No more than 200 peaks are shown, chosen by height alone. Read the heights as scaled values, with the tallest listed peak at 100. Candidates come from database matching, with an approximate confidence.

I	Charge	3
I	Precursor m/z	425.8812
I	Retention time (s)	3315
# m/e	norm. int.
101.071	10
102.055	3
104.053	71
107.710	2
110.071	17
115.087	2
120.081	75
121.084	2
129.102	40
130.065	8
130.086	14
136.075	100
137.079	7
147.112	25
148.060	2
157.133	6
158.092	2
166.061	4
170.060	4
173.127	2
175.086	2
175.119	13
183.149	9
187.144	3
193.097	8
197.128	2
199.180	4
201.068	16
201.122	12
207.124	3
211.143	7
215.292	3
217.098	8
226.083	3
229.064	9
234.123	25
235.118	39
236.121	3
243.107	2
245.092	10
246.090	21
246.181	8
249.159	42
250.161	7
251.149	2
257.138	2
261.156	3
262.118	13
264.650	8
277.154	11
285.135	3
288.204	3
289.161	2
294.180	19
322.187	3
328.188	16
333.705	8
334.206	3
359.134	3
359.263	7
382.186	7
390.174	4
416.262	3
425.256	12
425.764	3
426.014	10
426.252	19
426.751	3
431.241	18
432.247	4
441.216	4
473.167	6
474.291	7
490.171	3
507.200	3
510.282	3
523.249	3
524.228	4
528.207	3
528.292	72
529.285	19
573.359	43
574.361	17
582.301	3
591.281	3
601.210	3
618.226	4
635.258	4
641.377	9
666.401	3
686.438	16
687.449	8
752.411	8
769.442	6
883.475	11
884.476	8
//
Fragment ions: 101.071 (Q immonium), 104.053 (M immonium), 110.071 (H immonium), 120.081 (F immonium), 121.084 (F immonium isotope), 129.102 (y1-H2O), 130.086 (y1-NH3), 147.112 (y1), 183.149 (LP-CO internal), 207.124 (PH-CO internal), 211.143 (LP internal), 229.064 (b2-NH3), 234.123 (NF-CO internal), 235.118 (PH internal), 236.121 (PH internal isotope), 243.107 (NQ internal), 246.090 (b2), 257.138 (HF-CO internal), 262.118 (NF internal), 264.650 (y4++), 277.154 (y2-NH3), 285.135 (HF internal), 294.180 (y2), 382.186 (PHF internal), 390.174 (FNQ internal), 431.241 (y3), 432.247 (y3 isotope), 490.171 (b4-NH3), 507.200 (b4), 510.282 (y4-H2O), 528.292 (y4), 618.226 (b5-NH3), 635.258 (b5), 641.377 (y5), 752.411 (y6-NH3), 883.475 (y7), 884.476 (y7 isotope)
Best candidate: MNFNQLPHFK
Assignment confidence: 0.99
Elemental formula: C59H86N16O14S; Theoretical neutral mass: 1274.6230 Da; Explained intensity: 52%; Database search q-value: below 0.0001; Organism: Nasonia vitripennis; Measured neutral mass: 1274.622 Da

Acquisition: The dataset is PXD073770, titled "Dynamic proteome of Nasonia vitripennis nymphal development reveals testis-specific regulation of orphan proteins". Taxonomy: Nasonia vitripennis. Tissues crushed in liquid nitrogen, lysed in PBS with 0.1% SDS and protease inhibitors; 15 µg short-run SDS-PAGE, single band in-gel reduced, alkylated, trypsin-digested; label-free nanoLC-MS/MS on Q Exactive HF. Cleaved with trypsin. Acquisition instrument: Q Exactive HF.